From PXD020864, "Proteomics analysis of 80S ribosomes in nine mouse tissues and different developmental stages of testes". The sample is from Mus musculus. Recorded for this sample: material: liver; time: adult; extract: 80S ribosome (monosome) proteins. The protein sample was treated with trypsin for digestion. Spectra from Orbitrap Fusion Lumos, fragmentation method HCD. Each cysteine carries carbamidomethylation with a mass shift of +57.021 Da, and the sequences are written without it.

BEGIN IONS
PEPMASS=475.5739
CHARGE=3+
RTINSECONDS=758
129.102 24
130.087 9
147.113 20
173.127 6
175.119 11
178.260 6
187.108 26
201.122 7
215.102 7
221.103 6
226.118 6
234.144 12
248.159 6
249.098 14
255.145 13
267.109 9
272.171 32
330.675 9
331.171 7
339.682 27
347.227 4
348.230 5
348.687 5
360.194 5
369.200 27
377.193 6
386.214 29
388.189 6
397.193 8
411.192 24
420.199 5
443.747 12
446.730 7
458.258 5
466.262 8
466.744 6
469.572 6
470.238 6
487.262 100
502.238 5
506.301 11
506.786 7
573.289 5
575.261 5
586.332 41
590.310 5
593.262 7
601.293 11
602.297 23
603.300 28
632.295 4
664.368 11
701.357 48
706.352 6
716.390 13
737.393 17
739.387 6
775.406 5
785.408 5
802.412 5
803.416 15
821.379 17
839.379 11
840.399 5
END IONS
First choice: EHKESLDVTNPR (prob. 99%)
PTMs: none
Formula: C59H97N19O22
Theoretical neutral mass: 1423.7056 Da
Precursor error: -4.0 ppm
Intensity explained: 51%
Bond coverage: 7 of 11
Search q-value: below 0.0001
Protein: Cytochrome P450 2C29 (Cyp2c29, Q64458)
Taxon: Mus musculus
Order not shown by the fragments: E1-H2, K3-L6
Fragment assignments: 173.127 int SL-CO; 175.119 y1; 187.108 int DV-CO; 201.122 int SL; 215.102 int DV; 249.098 b2-H2O; 255.145 y2-NH3; 267.109 b2; 272.171 y2; 377.193 b3-H2O; 386.214 y3; 411.192 b7-H2O^2; 420.199 b7^2; 458.258 int KESL; 469.572 precursor-H2O^3; 470.238 y4-NH3; 487.262 y4; 586.332 y5; 593.262 b5-H2O; 701.357 y6; 706.352 b6-H2O; 821.379 b7-H2O; 839.379 b7